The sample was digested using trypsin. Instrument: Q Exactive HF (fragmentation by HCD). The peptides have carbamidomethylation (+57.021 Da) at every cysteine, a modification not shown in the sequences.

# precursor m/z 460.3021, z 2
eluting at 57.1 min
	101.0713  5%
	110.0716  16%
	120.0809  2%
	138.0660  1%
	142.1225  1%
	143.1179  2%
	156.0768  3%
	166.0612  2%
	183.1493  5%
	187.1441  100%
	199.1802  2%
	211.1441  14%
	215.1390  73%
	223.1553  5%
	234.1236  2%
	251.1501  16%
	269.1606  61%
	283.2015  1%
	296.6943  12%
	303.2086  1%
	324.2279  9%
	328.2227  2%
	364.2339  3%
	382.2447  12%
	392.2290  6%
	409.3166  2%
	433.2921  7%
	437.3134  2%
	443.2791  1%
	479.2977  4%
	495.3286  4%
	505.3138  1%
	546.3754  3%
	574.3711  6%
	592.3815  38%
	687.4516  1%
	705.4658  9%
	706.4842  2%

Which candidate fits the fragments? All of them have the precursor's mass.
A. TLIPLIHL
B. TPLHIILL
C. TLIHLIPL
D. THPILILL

Answer: A

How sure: very strong
Identified fragments: y(2) (269.1606); y(3) (382.2447); y(4) (495.3286); y(5) (592.3815); y(5)++ (296.6943); y(6) (705.4658); b(2) (215.1390); b(3) (328.2227); y(2)-H2O (251.1501); y(3)-H2O (364.2339); a(2) (187.1441); internal IP-CO (183.1493); internal IP (211.1441); internal LIP (324.2279); internal LIPL (437.3134); imm. H (110.0716)